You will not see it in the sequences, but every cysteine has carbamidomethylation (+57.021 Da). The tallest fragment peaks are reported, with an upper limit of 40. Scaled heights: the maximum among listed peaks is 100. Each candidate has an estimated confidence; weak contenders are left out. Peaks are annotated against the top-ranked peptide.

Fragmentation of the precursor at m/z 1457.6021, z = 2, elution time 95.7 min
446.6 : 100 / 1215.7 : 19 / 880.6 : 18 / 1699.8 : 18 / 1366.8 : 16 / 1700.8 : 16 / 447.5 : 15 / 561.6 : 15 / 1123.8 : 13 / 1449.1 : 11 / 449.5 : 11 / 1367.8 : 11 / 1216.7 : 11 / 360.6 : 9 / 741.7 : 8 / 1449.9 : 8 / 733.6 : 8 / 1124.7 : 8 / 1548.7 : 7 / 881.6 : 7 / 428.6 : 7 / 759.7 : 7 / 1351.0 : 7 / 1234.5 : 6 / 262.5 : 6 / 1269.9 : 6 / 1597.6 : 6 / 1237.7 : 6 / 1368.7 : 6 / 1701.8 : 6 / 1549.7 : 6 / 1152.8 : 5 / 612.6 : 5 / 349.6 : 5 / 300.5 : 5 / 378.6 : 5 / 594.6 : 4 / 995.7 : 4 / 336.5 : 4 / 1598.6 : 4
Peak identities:
262.5,y2+ +DK
349.6,y3+ +S
446.6,y4+ +P
561.6,y5+ +D
733.6,y7+ +GD
880.6,y8+ +F
995.7,y9+ +D
1215.7,y11+ +GY
1548.7,y14+ +AFD
378.6,b3+ +LTY
449.5,b4+ +A
612.6,b5+ +Y
759.7,b6+ +F
1123.8,b10+
1366.8,b13+ +AGD
1699.8,b16+ +AFD
428.6,y4-H2O+
360.6,b3-H2O+
594.6,b5-H2O+
741.7,b6-H2O+
1449.1,precursor-H2O++
447.5,y4+ isotope
881.6,y8+ isotope
1124.7,b10+ isotope
1216.7,y11+ isotope
1367.8,b13+ isotope
1549.7,y14+ isotope
1700.8,b16+ isotope
Possible peptides:
1) LTYAYFIGGDAGDAFDGYDFGDDPSDK, carrying a sodium ion in place of a proton (+21.982 Da) at an undetermined site (0.90)
Observed mass: 2913.190 Da

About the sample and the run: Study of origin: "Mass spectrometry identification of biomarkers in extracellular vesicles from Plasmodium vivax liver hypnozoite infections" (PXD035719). Sample conditions: material: plasma extracellular vesicles. Cleaved with trypsin. Fragmentation was carried out by HCD, with Orbitrap Fusion Lumos as the instrument. MS2 resolution: low (0.5 m/z tolerance).